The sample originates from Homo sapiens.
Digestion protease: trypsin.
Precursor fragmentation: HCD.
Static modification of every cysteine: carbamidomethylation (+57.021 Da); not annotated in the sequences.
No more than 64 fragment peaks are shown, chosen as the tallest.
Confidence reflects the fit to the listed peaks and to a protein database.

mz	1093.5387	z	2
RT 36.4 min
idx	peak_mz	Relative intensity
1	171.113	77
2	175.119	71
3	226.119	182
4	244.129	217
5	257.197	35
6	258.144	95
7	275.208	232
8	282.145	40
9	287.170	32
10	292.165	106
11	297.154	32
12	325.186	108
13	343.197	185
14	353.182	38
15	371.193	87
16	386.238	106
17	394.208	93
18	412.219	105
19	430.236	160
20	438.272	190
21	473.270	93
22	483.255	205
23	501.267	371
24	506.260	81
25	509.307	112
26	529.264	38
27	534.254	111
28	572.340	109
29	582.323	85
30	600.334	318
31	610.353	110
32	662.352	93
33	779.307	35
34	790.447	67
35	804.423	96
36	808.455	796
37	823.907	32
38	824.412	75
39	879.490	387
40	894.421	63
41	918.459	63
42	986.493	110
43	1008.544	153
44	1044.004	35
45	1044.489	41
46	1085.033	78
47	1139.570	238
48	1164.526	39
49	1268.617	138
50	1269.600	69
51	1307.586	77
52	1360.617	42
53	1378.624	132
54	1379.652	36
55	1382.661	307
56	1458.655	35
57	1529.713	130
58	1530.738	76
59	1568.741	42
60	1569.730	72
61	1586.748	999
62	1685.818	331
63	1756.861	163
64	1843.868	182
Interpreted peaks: [(275.208, "y(2) +KK"), (438.272, "y(3) +Y"), (509.307, "y(4) +A"), (610.353, "y(5) +T"), (808.455, "y(7) +PT"), (879.490, "y(8) +A"), (1008.544, "y(9) +E"), (1139.570, "y(10) +M"), (1268.617, "y(11) +E"), (1382.661, "y(12) +N"), (1529.713, "y(13) +F"), (1586.748, "y(14) +G"), (1685.818, "y(15) +V"), (1756.861, "y(16) +A"), (1843.868, "y(17) +S"), (986.493, "y(18)^2 +K"), (1044.004, "y(19)^2 +D"), (343.197, "b(3) +VDK"), (430.236, "b(4) +S"), (501.267, "b(5) +A"), (600.334, "b(6) +V"), (804.423, "b(8) +GF"), (918.459, "b(9) +N"), (1307.586, "b(12) +EME"), (1378.624, "b(13) +A"), (257.197, "y(2)-H2O"), (790.447, "y(7)-H2O"), (1568.741, "y(14)-H2O"), (1569.730, "y(14)-NH3"), (325.186, "b(3)-H2O"), (412.219, "b(4)-H2O"), (483.255, "b(5)-H2O"), (582.323, "b(6)-H2O"), (1360.617, "b(13)-H2O"), (1458.655, "b(14)-NH3"), (473.270, "a(5)"), (572.340, "a(6)"), (1085.033, "prec-NH3^2"), (171.113, "internal AV"), (244.129, "internal DK"), (258.144, "internal SAV"), (287.170, "internal KSA"), (292.165, "internal YK"), (371.193, "internal APTT"), (386.238, "internal KSAV"), (534.254, "internal PTTAY"), (662.352, "internal PTTAYK")]
Plausible peptides:
  VDKSAVGFNEMEAPTTAYKK [near certain, 99%]
Modifications: none
Intensity explained: 88%
Protein: Hematopoietic lineage cell-specific protein (HCLS1, P14317)
Observed mass: 2185.063 Da
Residues the ladder does not order: P14-T15